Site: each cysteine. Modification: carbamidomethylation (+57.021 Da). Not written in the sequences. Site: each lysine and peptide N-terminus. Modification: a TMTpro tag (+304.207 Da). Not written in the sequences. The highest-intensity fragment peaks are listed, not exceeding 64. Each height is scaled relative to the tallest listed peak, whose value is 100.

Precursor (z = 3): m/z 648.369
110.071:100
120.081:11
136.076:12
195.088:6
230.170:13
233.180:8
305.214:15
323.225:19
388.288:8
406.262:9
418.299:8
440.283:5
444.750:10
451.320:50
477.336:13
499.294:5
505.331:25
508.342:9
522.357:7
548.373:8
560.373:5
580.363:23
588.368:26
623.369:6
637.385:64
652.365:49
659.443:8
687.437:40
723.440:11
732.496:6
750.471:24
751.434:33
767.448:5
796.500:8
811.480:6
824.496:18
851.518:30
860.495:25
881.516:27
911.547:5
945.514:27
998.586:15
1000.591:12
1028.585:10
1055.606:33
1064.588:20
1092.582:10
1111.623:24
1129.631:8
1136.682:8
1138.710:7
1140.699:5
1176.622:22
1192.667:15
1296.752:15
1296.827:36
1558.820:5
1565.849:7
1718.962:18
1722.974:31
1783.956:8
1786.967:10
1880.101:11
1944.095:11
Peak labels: y1 +K = 451.320, y2 +E = 580.363, y3 +G = 637.385, y4 +L = 750.471, y5 +T = 851.518, y6 +F = 998.586, y7 +G = 1055.606, y8 +H = 1192.667, b1 +T = 406.262, b2 +V = 505.331, b3 +M(+15.99) = 652.365, b4 +V = 751.434, b5 2+ +H = 444.750, b6 +G = 945.514, b7 +F = 1092.582, b3-CH4SO = 588.368, b4-CH4SO = 687.437, b5-CH4SO = 824.496, b6-CH4SO = 881.516, b7-CH4SO = 1028.585, b8-CH4SO = 1129.631, a2 = 477.336, a4 = 723.440, a7 = 1064.588, int HG = 195.088, H immonium = 110.071, F immonium = 120.081, tag ion = 305.214
Sequences that fit:
* TVM(+15.99)VHGFTLGEK (high)
PTMs: oxidation on M3 | Explained intensity: 64% | Protein: Isoleucine--tRNA ligase, mitochondrial (Iars2, A0A0G2K261) | Protein's organism: Rattus norvegicus | Neutral mass: 1942.085 Da | Residues whose order the peaks leave open: none

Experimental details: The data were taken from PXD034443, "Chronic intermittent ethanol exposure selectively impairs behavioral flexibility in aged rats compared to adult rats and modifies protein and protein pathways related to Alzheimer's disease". Material from Rattus norvegicus was analysed. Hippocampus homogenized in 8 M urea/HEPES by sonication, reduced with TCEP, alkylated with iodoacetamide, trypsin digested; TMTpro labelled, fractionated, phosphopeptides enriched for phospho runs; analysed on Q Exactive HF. Experimental condition: material: hippocampus; time: aged (70 weeks old at start); tmt mix: ethanol gavage and water gavage rats; fraction: 10. Protease for the digest: trypsin. Analysis was carried out on Q Exactive HF.